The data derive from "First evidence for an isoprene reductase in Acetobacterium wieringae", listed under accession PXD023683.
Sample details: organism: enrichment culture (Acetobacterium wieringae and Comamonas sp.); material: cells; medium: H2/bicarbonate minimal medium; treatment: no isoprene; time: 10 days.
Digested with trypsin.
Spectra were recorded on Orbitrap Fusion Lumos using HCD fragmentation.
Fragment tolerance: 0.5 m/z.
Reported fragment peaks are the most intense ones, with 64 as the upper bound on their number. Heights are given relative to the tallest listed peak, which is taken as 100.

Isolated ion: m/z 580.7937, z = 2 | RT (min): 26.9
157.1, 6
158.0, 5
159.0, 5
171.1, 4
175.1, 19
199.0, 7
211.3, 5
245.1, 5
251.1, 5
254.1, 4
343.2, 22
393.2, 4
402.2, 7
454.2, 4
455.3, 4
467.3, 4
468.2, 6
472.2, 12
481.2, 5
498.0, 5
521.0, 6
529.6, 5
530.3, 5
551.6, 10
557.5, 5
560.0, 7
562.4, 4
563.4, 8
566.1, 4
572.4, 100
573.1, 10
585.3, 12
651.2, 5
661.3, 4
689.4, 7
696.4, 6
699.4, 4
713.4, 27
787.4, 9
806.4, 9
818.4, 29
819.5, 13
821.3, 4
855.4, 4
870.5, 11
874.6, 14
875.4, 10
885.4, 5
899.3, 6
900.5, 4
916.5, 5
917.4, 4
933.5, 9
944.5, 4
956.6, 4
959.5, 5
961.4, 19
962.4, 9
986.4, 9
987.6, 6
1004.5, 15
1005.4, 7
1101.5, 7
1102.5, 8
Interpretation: RADEIQWSR
Probability: 99%
Mods: none
Chemical formula: C49H77N17O16
Precursor mass error: -0.5 ppm
Matched intensity: 38%
Order taken from the database: none
Fragment assignments: 818.4 -> y6, 713.4 -> b6, 343.2 -> b3, 175.1 -> y1, 1004.5 -> y8, 819.5 -> y6 iso1, 472.2 -> b4, 585.3 -> b5, 986.4 -> b8, 933.5 -> y7, 689.4 -> y5, 1005.4 -> y8 iso1, 157.1 -> y1-H2O, 987.6 -> b8 iso1, 696.4 -> b6-NH3, 899.3 -> b7, 245.1 -> y2-NH3, 211.3 -> b2-NH3, 916.5 -> y7-NH3, 454.2 -> b4-H2O, 467.3 -> y7²⁺